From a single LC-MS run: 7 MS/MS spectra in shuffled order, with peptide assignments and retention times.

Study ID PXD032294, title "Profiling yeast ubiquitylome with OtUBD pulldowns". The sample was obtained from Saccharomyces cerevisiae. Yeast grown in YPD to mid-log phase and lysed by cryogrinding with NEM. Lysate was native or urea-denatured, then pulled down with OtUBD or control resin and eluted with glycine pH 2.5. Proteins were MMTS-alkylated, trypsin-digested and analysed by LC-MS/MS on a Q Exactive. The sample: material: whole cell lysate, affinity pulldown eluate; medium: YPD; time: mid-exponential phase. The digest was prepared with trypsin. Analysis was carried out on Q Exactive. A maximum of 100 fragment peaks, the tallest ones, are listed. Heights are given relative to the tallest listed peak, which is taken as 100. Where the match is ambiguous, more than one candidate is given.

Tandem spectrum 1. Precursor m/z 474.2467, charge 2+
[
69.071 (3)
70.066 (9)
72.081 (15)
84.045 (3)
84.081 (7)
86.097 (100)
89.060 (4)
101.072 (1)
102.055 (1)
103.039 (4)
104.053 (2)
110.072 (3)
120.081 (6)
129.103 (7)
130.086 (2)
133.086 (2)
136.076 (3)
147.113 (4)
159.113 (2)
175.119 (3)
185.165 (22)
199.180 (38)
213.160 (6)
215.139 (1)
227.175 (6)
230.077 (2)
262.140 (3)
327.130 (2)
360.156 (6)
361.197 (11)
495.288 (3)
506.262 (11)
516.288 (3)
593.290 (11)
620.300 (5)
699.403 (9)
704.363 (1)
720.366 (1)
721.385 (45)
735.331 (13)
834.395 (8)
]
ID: IVDNPFDK (very strong, 99%)
Explained peaks:
- 70.066: imm P
- 72.081: imm V
- 84.081: imm K-NH3
- 86.097: imm L/I
- 120.081: imm F
- 129.103: y1-H2O
- 130.086: y1-NH3
- 147.113: y1
- 185.165: a2
- 213.160: b2
- 230.077: internal-DN
- 262.140: y2
- 327.130: internal-DNP
- 360.156: internal-PFD
- 506.262: y4
- 620.300: y5
- 735.331: y6
- 834.395: y7
RT: 75.9 min

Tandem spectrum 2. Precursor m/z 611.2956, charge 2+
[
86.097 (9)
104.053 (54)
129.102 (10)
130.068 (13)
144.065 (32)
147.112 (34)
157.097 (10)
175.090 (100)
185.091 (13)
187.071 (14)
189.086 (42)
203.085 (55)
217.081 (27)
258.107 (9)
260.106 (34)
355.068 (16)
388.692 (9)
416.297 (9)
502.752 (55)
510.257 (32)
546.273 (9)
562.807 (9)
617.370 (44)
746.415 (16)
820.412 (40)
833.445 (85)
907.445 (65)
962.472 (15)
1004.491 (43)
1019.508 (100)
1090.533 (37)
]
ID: MAGESESNLRK (very strong, 99%)
Explained peaks:
- 86.097: imm L/I
- 104.053: imm M
- 129.102: y1-H2O
- 147.112: y1
- 175.090: a2
- 187.071: internal-GE
- 189.086: internal-ES-CO
- 203.085: b2
- 217.081: internal-ES
- 258.107: internal-AGE
- 260.106: b3
- 416.297: y3
- 510.257: y9^2
- 617.370: y5
- 746.415: y6
- 833.445: y7
- 1019.508: y9
- 1090.533: y10
RT: 29.2 min

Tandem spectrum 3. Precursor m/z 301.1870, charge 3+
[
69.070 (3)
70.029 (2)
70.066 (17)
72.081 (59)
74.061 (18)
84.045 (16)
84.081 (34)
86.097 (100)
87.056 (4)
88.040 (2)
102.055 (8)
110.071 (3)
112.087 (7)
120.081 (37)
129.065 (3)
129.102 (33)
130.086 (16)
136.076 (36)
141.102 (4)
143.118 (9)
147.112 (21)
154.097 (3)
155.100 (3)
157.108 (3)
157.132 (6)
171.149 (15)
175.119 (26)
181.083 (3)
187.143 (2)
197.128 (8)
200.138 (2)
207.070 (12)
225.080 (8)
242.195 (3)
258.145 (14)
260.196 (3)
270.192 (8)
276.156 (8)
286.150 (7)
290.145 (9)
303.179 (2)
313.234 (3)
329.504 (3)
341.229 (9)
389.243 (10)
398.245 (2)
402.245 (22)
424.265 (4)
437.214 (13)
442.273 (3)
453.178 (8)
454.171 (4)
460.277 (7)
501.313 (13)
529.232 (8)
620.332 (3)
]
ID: RIATAIEK (very strong, 99%)
Explained peaks:
- 74.061: y1^2
- 84.045: imm E-H2O
- 84.081: imm K-NH3
- 86.097: imm L/I
- 102.055: imm E
- 112.087: imm R-NH3
- 129.102: y1-H2O
- 130.086: y1-NH3
- 147.112: y1
- 242.195: a2
- 258.145: y2-H2O
- 270.192: b2
- 276.156: y2
- 313.234: a3
- 341.229: b3
- 389.243: y3
- 424.265: b4-H2O
- 442.273: b4
- 460.277: y4
RT: 33.0 min

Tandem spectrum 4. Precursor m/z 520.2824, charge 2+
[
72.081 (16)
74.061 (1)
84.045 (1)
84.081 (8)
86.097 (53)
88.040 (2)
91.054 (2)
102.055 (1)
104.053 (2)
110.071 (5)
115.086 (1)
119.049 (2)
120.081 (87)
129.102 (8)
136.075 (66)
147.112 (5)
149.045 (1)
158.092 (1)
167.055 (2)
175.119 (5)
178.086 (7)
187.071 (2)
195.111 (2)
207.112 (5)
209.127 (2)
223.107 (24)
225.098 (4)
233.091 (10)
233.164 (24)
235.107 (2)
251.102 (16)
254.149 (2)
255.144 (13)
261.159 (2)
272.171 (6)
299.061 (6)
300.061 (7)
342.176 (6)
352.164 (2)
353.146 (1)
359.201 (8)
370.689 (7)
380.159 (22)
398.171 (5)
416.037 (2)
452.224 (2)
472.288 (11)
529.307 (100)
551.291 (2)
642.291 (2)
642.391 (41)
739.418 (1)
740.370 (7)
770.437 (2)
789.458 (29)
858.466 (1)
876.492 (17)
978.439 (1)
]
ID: YSFIGISPR (very strong, 99%)
Explained peaks:
- 86.097: imm L/I
- 120.081: imm F
- 136.075: imm Y
- 158.092: y1-NH3
- 175.119: y1
- 207.112: internal-SF-CO
- 223.107: a2
- 233.091: b2-H2O
- 233.164: internal-FI-CO
- 235.107: internal-SF
- 251.102: b2
- 255.144: y2-NH3
- 261.159: internal-FI
- 272.171: y2
- 342.176: y3-NH3
- 359.201: y3
- 380.159: b3-H2O
- 398.171: b3
- 472.288: y4
- 529.307: y5
- 642.391: y6
- 789.458: y7
- 876.492: y8
RT: 103.8 min

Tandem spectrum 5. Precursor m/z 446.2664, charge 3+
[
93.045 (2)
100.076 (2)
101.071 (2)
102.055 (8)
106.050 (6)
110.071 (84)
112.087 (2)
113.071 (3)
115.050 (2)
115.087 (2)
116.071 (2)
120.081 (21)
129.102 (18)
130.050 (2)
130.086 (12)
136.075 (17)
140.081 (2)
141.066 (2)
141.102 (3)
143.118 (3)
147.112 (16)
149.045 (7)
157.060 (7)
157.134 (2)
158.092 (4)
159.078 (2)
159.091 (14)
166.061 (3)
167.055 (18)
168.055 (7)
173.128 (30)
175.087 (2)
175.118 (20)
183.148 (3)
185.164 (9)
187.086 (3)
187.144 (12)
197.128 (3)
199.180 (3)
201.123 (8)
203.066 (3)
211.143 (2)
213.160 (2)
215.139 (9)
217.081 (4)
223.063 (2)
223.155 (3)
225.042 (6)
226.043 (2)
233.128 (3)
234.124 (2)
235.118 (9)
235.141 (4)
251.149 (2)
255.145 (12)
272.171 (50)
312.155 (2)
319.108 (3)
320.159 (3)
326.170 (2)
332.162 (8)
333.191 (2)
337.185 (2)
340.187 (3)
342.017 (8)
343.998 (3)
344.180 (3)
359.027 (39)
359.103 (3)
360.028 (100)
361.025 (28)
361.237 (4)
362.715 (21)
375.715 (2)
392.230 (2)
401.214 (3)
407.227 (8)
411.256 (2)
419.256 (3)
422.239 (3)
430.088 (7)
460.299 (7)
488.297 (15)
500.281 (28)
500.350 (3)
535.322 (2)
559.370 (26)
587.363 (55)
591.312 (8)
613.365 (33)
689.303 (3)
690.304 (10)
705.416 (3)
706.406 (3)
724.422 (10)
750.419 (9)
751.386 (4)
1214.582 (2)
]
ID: RLAFVHLVEPR (very strong, 99%)
Explained peaks:
- 102.055: imm E
- 110.071: imm H
- 112.087: imm R-NH3
- 120.081: imm F
- 158.092: y1-NH3
- 175.118: y1
- 255.145: y2-NH3
- 272.171: y2
- 326.170: internal-VEP
- 362.715: b6^2
- 375.715: y6^2
- 401.214: y3
- 419.256: b7^2
- 460.299: a4
- 488.297: b4
- 500.281: y4
- 559.370: a5
- 587.363: b5
- 613.365: y5
- 706.406: b6-H2O
- 724.422: b6
- 750.419: y6
RT: 91.3 min

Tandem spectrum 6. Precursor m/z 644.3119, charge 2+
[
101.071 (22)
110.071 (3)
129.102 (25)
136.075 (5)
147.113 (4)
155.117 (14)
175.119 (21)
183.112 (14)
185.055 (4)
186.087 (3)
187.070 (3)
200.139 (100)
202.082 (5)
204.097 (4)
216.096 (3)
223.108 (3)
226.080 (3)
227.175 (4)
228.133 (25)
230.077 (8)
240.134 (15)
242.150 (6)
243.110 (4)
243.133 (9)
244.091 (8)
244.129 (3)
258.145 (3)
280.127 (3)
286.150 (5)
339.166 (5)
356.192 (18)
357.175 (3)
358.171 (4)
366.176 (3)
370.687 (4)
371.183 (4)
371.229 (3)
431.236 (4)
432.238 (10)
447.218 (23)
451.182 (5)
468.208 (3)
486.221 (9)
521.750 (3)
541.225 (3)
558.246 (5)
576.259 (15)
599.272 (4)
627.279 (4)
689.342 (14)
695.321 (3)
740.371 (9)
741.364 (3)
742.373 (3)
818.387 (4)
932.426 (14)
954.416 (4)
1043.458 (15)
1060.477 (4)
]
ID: NLQNELEKNDA (very strong, 99%)
Explained peaks:
- 101.071: imm Q
- 187.070: y2-H2O
- 200.139: a2
- 202.082: internal-ND-CO
- 216.096: internal-NE-CO
- 226.080: internal-NE-H2O
- 228.133: b2
- 230.077: internal-ND
- 240.134: internal-EK-H2O
- 242.150: internal-LQ
- 243.133: internal-EL
- 244.091: internal-NE
- 258.145: internal-EK
- 339.166: b3-NH3
- 356.192: b3
- 357.175: internal-NEL
- 358.171: internal-KND
- 371.229: internal-LEK
- 447.218: y4
- 558.246: y5-H2O
- 576.259: y5
- 599.272: b5
- 689.342: y6
- 695.321: b6-NH3
- 818.387: y7
- 932.426: y8
- 1043.458: y9-NH3
- 1060.477: y9
RT: 58.4 min

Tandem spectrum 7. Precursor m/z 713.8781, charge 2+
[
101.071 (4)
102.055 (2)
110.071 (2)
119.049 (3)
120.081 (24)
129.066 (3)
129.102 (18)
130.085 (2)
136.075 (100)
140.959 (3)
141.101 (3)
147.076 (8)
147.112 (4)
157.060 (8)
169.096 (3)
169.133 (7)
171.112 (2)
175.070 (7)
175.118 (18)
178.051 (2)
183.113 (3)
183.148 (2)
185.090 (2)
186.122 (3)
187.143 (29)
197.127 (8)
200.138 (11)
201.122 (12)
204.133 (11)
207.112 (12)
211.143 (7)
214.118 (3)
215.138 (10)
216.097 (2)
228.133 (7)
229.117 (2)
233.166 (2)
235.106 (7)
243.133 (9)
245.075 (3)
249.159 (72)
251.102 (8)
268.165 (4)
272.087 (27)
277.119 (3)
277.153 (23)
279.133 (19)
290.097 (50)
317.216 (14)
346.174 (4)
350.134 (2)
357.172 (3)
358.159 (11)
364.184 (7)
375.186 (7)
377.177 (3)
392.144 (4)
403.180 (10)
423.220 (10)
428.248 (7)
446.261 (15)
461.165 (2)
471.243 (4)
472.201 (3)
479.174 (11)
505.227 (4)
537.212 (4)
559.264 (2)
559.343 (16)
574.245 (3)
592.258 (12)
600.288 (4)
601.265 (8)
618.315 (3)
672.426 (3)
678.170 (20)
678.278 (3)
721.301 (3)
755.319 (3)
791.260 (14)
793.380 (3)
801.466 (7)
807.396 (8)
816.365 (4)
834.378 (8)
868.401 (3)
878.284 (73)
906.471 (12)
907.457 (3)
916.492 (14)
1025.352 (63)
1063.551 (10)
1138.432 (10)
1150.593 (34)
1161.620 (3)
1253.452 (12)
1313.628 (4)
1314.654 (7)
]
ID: IYSFDEIIEIGK (very strong, 99%)
Explained peaks:
- 102.055: imm E
- 120.081: imm F
- 129.102: y1-H2O
- 130.085: y1-NH3
- 136.075: imm Y
- 147.112: y1
- 186.122: y2-H2O
- 204.133: y2
- 249.159: a2
- 277.153: b2
- 317.216: y3
- 346.174: b3-H2O
- 350.134: internal-SFD
- 358.159: internal-DEI
- 364.184: b3
- 392.144: internal-FDE
- 428.248: y4-H2O
- 446.261: y4
- 471.243: internal-DEII
- 479.174: internal-SFDE
- 505.227: internal-FDEI
- 559.343: y5
- 672.426: y6
- 755.319: b6
- 801.466: y7
- 868.401: b7
- 916.492: y8
- 1063.551: y9
- 1150.593: y10
RT: 149.6 min